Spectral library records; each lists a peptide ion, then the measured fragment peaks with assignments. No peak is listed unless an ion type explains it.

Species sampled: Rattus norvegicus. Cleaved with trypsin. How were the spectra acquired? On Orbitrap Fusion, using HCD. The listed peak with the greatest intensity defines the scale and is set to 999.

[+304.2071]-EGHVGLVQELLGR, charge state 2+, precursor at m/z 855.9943
#1 mz=157.1082 | abundance=56 | ann=y1-H2O
#2 mz=158.0923 | abundance=79 | ann=y1-NH3
#3 mz=175.1189 | abundance=408 | ann=y1
#4 mz=195.0874 | abundance=92 | ann=int GH
#5 mz=215.1139 | abundance=99 | ann=y2-NH3
#6 mz=228.1341 | abundance=79 | ann=int VQ
#7 mz=232.1403 | abundance=180 | ann=y2
#8 mz=258.1083 | abundance=108 | ann=int QE
#9 mz=294.1555 | abundance=97 | ann=int GHV
#10 mz=305.2142 | abundance=273 | ann=whole tag
#11 mz=328.1978 | abundance=93 | ann=y3-NH3
#12 mz=341.2180 | abundance=600 | ann=int LVQ
#13 mz=345.2242 | abundance=130 | ann=y3
#14 mz=357.1766 | abundance=88 | ann=int VQE
#15 mz=371.1924 | abundance=111 | ann=int QEL
#16 mz=406.2617 | abundance=263 | ann=a1
#17 mz=434.2567 | abundance=983 | ann=b1
#18 mz=449.2586 | abundance=259 | ann=b6++
#19 mz=458.3082 | abundance=618 | ann=y4
#20 mz=491.2780 | abundance=286 | ann=b2
#21 mz=498.7930 | abundance=290 | ann=b7++
#22 mz=562.8223 | abundance=473 | ann=b8++
#23 mz=587.3505 | abundance=178 | ann=y5
#24 mz=600.3419 | abundance=372 | ann=a3
#25 mz=602.3473 | abundance=115 | ann=y11-NH3++
#26 mz=627.3433 | abundance=892 | ann=b9++
#27 mz=628.3369 | abundance=947 | ann=b3
#28 mz=683.8852 | abundance=330 | ann=b10++
#29 mz=698.3848 | abundance=73 | ann=y6-NH3
#30 mz=699.4090 | abundance=216 | ann=a4
#31 mz=715.4079 | abundance=289 | ann=y6
#32 mz=727.4055 | abundance=418 | ann=b4
#33 mz=784.4263 | abundance=197 | ann=b5
#34 mz=814.4767 | abundance=186 | ann=y7
#35 mz=846.9882 | abundance=112 | ann=precursor-H2O++
#36 mz=869.5151 | abundance=108 | ann=a6
#37 mz=897.5109 | abundance=280 | ann=b6
#38 mz=927.5635 | abundance=72 | ann=y8
#39 mz=984.5821 | abundance=988 | ann=y9
#40 mz=996.5784 | abundance=165 | ann=b7
#41 mz=1083.6514 | abundance=596 | ann=y10
#42 mz=1124.6367 | abundance=69 | ann=b8
#43 mz=1220.7098 | abundance=230 | ann=y11
#44 mz=1253.6769 | abundance=103 | ann=b9
#45 mz=1277.7312 | abundance=999 | ann=y12
#46 mz=1366.7670 | abundance=61 | ann=b10
Conf.: 99%

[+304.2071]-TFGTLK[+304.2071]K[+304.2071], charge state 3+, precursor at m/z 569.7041
#1 mz=120.0809 | abundance=132 | ann=imm. F
#2 mz=305.2144 | abundance=720 | ann=whole tag
#3 mz=378.2675 | abundance=139 | ann=a1
#4 mz=406.2622 | abundance=680 | ann=b1
#5 mz=442.3148 | abundance=83 | ann=y2++
#6 mz=451.3199 | abundance=999 | ann=y1
#7 mz=525.3354 | abundance=115 | ann=a2
#8 mz=549.3792 | abundance=62 | ann=y4++
#9 mz=553.3302 | abundance=244 | ann=b2
#10 mz=577.8915 | abundance=166 | ann=y5++
#11 mz=610.3521 | abundance=144 | ann=b3
#12 mz=628.8965 | abundance=197 | ann=b6++
#13 mz=651.4256 | abundance=284 | ann=y6++
#14 mz=711.3995 | abundance=269 | ann=b4
#15 mz=796.4900 | abundance=60 | ann=a5
#16 mz=806.4731 | abundance=72 | ann=b5-H2O
#17 mz=824.4833 | abundance=228 | ann=b5
#18 mz=883.6192 | abundance=82 | ann=y2
#19 mz=996.7042 | abundance=96 | ann=y3
#20 mz=1154.7762 | abundance=61 | ann=y5
#21 mz=1301.8450 | abundance=70 | ann=y6
Conf.: 99%

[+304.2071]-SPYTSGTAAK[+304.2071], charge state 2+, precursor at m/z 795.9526
#1 mz=136.0756 | abundance=28 | ann=imm. Y
#2 mz=233.1284 | abundance=63 | ann=int PY-CO
#3 mz=261.1233 | abundance=58 | ann=int PY
#4 mz=305.2143 | abundance=381 | ann=whole tag
#5 mz=344.1598 | abundance=24 | ann=int PYT-H2O
#6 mz=362.1708 | abundance=50 | ann=int PYT
#7 mz=364.2515 | abundance=245 | ann=a1
#8 mz=392.2464 | abundance=999 | ann=b1
#9 mz=451.3197 | abundance=551 | ann=y1
#10 mz=506.2232 | abundance=25 | ann=int PYTSG
#11 mz=522.3566 | abundance=251 | ann=y2
#12 mz=591.3286 | abundance=33 | ann=y9-H2O++
#13 mz=593.3937 | abundance=205 | ann=y3
#14 mz=624.3674 | abundance=78 | ann=a3
#15 mz=652.3618 | abundance=153 | ann=b3
#16 mz=694.4413 | abundance=104 | ann=y4
#17 mz=725.4170 | abundance=48 | ann=a4
#18 mz=735.4003 | abundance=26 | ann=b4-H2O
#19 mz=751.4625 | abundance=166 | ann=y5
#20 mz=753.4102 | abundance=109 | ann=b4
#21 mz=786.9473 | abundance=46 | ann=precursor-H2O++
#22 mz=822.4335 | abundance=35 | ann=b5-H2O
#23 mz=838.4945 | abundance=158 | ann=y6
#24 mz=840.4410 | abundance=79 | ann=b5
#25 mz=897.4625 | abundance=29 | ann=b6
#26 mz=939.5423 | abundance=167 | ann=y7
#27 mz=980.5018 | abundance=26 | ann=b7-H2O
#28 mz=998.5099 | abundance=106 | ann=b7
#29 mz=1069.5463 | abundance=133 | ann=b8
#30 mz=1102.6036 | abundance=33 | ann=y8
#31 mz=1112.5901 | abundance=25 | ann=a9
#32 mz=1140.5834 | abundance=61 | ann=b9
#33 mz=1181.6501 | abundance=40 | ann=y9-H2O
#34 mz=1199.6572 | abundance=374 | ann=y9
Conf.: 99%

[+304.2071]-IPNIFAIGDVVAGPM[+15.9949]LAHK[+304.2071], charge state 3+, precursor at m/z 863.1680
#1 mz=120.0809 | abundance=230 | ann=imm. F
#2 mz=157.1335 | abundance=32 | ann=int AI-CO
#3 mz=185.1285 | abundance=19 | ann=int AI
#4 mz=191.1180 | abundance=19 | ann=int FA-CO
#5 mz=212.1030 | abundance=147 | ann=int PN
#6 mz=219.1128 | abundance=23 | ann=int FA
#7 mz=226.1187 | abundance=18 | ann=int AGP
#8 mz=245.0955 | abundance=49 | ann=int PM[+15.9949]
#9 mz=272.1240 | abundance=23 | ann=int GDV
#10 mz=286.1398 | abundance=88 | ann=int IGD
#11 mz=294.6932 | abundance=80 | ann=y2++
#12 mz=302.1169 | abundance=26 | ann=int GPM[+15.9949]
#13 mz=305.2145 | abundance=222 | ann=whole tag
#14 mz=325.1871 | abundance=162 | ann=int PNI
#15 mz=330.2117 | abundance=45 | ann=y3++
#16 mz=332.1968 | abundance=22 | ann=int IFA
#17 mz=357.1770 | abundance=54 | ann=int AIGD
#18 mz=373.1536 | abundance=31 | ann=int AGPM[+15.9949]
#19 mz=386.7538 | abundance=33 | ann=y4++
#20 mz=390.3038 | abundance=298 | ann=a1
#21 mz=418.2986 | abundance=999 | ann=b1
#22 mz=429.2160 | abundance=18 | ann=int PM[+15.9949]LA
#23 mz=451.3200 | abundance=366 | ann=y1
#24 mz=472.2555 | abundance=45 | ann=int PNIF
#25 mz=476.7986 | abundance=109 | ann=y6-CH4SO++
#26 mz=505.3093 | abundance=116 | ann=y7-CH4SO++
#27 mz=508.7978 | abundance=81 | ann=y6++
#28 mz=537.3085 | abundance=110 | ann=y7++
#29 mz=540.8279 | abundance=93 | ann=y8-CH4SO++
#30 mz=543.2925 | abundance=107 | ann=int PNIFA
#31 mz=570.3690 | abundance=19 | ann=y2-H2O
#32 mz=572.8270 | abundance=61 | ann=y8++
#33 mz=588.3790 | abundance=481 | ann=y2
#34 mz=590.3619 | abundance=42 | ann=y9-CH4SO++
#35 mz=622.3616 | abundance=24 | ann=y9++
#36 mz=629.3942 | abundance=348 | ann=b3
#37 mz=656.3766 | abundance=43 | ann=int PNIFAI
#38 mz=659.4161 | abundance=241 | ann=y3
#39 mz=714.4836 | abundance=42 | ann=a4
#40 mz=742.4783 | abundance=416 | ann=b4
#41 mz=772.5005 | abundance=103 | ann=y4
#42 mz=855.5370 | abundance=34 | ann=y5-CH4SO
#43 mz=861.5532 | abundance=22 | ann=a5
#44 mz=889.5470 | abundance=136 | ann=b5
#45 mz=952.5901 | abundance=128 | ann=y6-CH4SO
#46 mz=960.5837 | abundance=236 | ann=b6
#47 mz=1009.6117 | abundance=182 | ann=y7-CH4SO
#48 mz=1016.5886 | abundance=43 | ann=y6
#49 mz=1073.6086 | abundance=81 | ann=y7
#50 mz=1073.6687 | abundance=69 | ann=b7
#51 mz=1080.6487 | abundance=168 | ann=y8-CH4SO
#52 mz=1144.6466 | abundance=62 | ann=y8
#53 mz=1179.7177 | abundance=66 | ann=y9-CH4SO
#54 mz=1243.7167 | abundance=31 | ann=y9
#55 mz=1245.7169 | abundance=106 | ann=b9
#56 mz=1278.7875 | abundance=27 | ann=y10-CH4SO
#57 mz=1344.7831 | abundance=43 | ann=b10
#58 mz=1443.8519 | abundance=27 | ann=b11
#59 mz=1450.8348 | abundance=71 | ann=y12-CH4SO
#60 mz=1514.8346 | abundance=22 | ann=y12
#61 mz=1563.9161 | abundance=17 | ann=y13-CH4SO
Conf.: 99%

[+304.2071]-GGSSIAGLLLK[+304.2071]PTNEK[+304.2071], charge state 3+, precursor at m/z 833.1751
#1 mz=305.2143 | abundance=466 | ann=whole tag
#2 mz=362.2355 | abundance=87 | ann=b1
#3 mz=389.2244 | abundance=64 | ann=y4-H2O++
#4 mz=419.2570 | abundance=55 | ann=b2
#5 mz=451.3196 | abundance=377 | ann=y1
#6 mz=506.2890 | abundance=69 | ann=b3
#7 mz=575.3118 | abundance=49 | ann=b4-H2O
#8 mz=580.3621 | abundance=131 | ann=y2
#9 mz=593.3210 | abundance=231 | ann=b4
#10 mz=662.9072 | abundance=139 | ann=y6++
#11 mz=678.4087 | abundance=93 | ann=a5
#12 mz=688.3959 | abundance=92 | ann=b5-H2O
#13 mz=694.4050 | abundance=157 | ann=y3
#14 mz=706.4044 | abundance=220 | ann=b5
#15 mz=719.4487 | abundance=88 | ann=y7++
#16 mz=777.4417 | abundance=231 | ann=b6
#17 mz=795.4537 | abundance=68 | ann=y4
#18 mz=803.5109 | abundance=333 | ann=b11++
#19 mz=827.1712 | abundance=42 | ann=precursor-H2O+++
#20 mz=874.4943 | abundance=64 | ann=y5-H2O
#21 mz=892.5048 | abundance=999 | ann=y5
#22 mz=919.5494 | abundance=66 | ann=a8
#23 mz=947.5471 | abundance=297 | ann=b8
#24 mz=1060.6311 | abundance=347 | ann=b9
#25 mz=1173.7169 | abundance=174 | ann=b10
#26 mz=1324.8070 | abundance=100 | ann=y6
#27 mz=1437.8906 | abundance=55 | ann=y7
Conf.: 99%

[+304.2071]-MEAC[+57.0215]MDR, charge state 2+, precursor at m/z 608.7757
#1 mz=157.1083 | abundance=22 | ann=y1-H2O
#2 mz=158.0923 | abundance=128 | ann=y1-NH3
#3 mz=175.1189 | abundance=999 | ann=y1
#4 mz=273.1193 | abundance=106 | ann=y2-NH3
#5 mz=290.1458 | abundance=43 | ann=y2
#6 mz=305.2142 | abundance=115 | ann=whole tag
#7 mz=343.1067 | abundance=78 | ann=int EAC[+57.0215]-H2O
#8 mz=361.1175 | abundance=66 | ann=int EAC[+57.0215]
#9 mz=404.1597 | abundance=67 | ann=y3-NH3
#10 mz=407.1052 | abundance=69 | ann=int C[+57.0215]MD
#11 mz=408.2597 | abundance=48 | ann=a1
#12 mz=421.1860 | abundance=50 | ann=y3
#13 mz=436.2546 | abundance=109 | ann=b1
#14 mz=478.1415 | abundance=18 | ann=int AC[+57.0215]MD
#15 mz=537.3027 | abundance=29 | ann=a2
#16 mz=564.1902 | abundance=61 | ann=y4-NH3
#17 mz=565.2969 | abundance=177 | ann=b2
#18 mz=581.2172 | abundance=36 | ann=y4
#19 mz=635.2272 | abundance=28 | ann=y5-NH3
#20 mz=636.3342 | abundance=178 | ann=b3
#21 mz=652.2536 | abundance=287 | ann=y5
#22 mz=764.2686 | abundance=23 | ann=y6-NH3
#23 mz=768.3698 | abundance=54 | ann=a4
#24 mz=781.2962 | abundance=42 | ann=y6
#25 mz=796.3646 | abundance=129 | ann=b4
#26 mz=927.4046 | abundance=18 | ann=b5
Conf.: 99%